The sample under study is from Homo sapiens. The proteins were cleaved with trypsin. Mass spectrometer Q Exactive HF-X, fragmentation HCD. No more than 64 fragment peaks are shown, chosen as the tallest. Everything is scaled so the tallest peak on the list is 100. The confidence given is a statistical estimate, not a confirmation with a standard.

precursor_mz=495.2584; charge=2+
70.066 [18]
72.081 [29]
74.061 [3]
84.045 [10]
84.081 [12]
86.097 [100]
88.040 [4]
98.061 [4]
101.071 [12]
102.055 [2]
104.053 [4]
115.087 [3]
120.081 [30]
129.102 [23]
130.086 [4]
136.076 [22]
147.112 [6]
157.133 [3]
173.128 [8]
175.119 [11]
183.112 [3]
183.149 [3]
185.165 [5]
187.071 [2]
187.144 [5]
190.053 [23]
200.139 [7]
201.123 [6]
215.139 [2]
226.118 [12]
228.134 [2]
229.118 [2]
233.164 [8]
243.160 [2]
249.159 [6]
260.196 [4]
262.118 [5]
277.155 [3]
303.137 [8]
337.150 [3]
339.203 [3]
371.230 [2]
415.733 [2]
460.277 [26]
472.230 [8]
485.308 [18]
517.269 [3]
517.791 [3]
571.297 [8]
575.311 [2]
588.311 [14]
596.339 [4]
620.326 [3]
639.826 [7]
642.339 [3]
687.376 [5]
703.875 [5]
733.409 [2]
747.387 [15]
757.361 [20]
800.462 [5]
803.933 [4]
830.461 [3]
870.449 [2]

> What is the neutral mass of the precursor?
Take the m/z, subtract 1.00728, multiply what remains by 2, and you get 988.502 Da.

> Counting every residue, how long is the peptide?
The peptide is 9 residues long.

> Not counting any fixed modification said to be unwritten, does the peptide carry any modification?
Yes, specifically acetylation on the N-terminus and oxidation on M1.

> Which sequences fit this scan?
[Acetyl]-M[Oxidation]LVAAAAER
Conf.: very strong

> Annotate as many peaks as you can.
y1 (175.12); y5 (517.27); y6 (588.31); y7 (687.38); y8 (800.46); b1 (190.05); b2 (303.14); immonium V (72.08); immonium E-H2O (84.05); immonium L/I (86.10); immonium E (102.06); immonium M (104.05)
Probable second peptide in the scan: RWEVADLQPQLK, charge 3, m/z 494.94; its peaks: y1 (147.11); y2 (260.20); b3 (472.23); y4 (485.31); b4 (571.30); b5 (642.34); b6 (757.36); b7 (870.45)